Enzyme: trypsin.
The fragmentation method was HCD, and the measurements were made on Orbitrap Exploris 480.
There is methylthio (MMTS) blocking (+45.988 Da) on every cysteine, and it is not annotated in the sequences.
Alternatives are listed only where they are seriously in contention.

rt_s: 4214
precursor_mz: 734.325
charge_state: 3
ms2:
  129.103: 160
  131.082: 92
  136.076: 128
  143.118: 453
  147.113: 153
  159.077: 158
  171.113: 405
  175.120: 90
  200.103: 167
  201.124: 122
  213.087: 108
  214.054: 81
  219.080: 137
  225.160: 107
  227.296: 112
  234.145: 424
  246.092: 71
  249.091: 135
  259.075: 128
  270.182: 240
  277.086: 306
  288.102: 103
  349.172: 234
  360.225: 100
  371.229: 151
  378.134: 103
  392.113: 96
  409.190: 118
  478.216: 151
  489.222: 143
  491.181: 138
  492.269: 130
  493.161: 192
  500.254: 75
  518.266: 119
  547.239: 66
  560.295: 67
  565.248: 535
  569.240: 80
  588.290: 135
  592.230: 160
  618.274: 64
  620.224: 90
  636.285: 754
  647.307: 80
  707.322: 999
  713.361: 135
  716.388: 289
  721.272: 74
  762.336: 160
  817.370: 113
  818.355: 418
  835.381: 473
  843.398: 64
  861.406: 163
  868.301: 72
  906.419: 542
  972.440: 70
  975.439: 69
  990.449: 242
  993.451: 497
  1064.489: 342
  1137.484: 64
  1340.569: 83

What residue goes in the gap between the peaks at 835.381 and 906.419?
The distance between the peaks is 71.038, which fits the residue mass of alanine (A), 71.037.

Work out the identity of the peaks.
| m/z | ion |
|---|---|
| 147.113 | y1 |
| 234.145 | y2 |
| 349.172 | y3 |
| 478.216 | y4 |
| 565.248 | y5 |
| 636.285 | y6 |
| 707.322 | y7 |
| 835.381 | y8 |
| 906.419 | y9 |
| 993.451 | y10 |
| 1064.489 | y11 |
| 1340.569 | y13 |
| 171.113 | b2 |
| 270.182 | b3 |
| 371.229 | b4 |
| 518.266 | b5 |
| 647.307 | b6 |
| 762.336 | b7 |
| 861.406 | b8 |
| 990.449 | b9 |
| 1137.484 | b10 |
| 129.103 | y1-H2O |
| 547.239 | y5-H2O |
| 618.274 | y6-H2O |
| 817.370 | y8-H2O |
| 818.355 | y8-NH3 |
| 409.190 | y8-H2O^2 |
| 975.439 | y10-H2O |
| 500.254 | b5-H2O |
| 843.398 | b8-H2O |
| 972.440 | b9-H2O |
| 143.118 | a2 |
| 131.082 | AS-CO internal |
| 159.077 | AS internal |
| 200.103 | AQ internal |
| 201.124 | VT internal |
| 219.080 | M[+15.9949]A internal |
| 249.091 | TM[+15.9949] internal |
| 259.075 | M[+15.9949]E-H2O internal |
| 277.086 | M[+15.9949]E internal |
| 378.134 | TM[+15.9949]E internal |
| 392.113 | M[+15.9949]ED internal |
| 491.181 | M[+15.9949]EDV internal |
| 493.161 | TM[+15.9949]ED internal |

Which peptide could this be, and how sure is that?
{"GLVTM[+15.9949]EDVEM[+15.9949]ASAQAASEDSK": "99%"}

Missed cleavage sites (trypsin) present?
No site was missed.

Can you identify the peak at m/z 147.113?
m/z 147.113, ion y1, the last residue (K), charge 1+.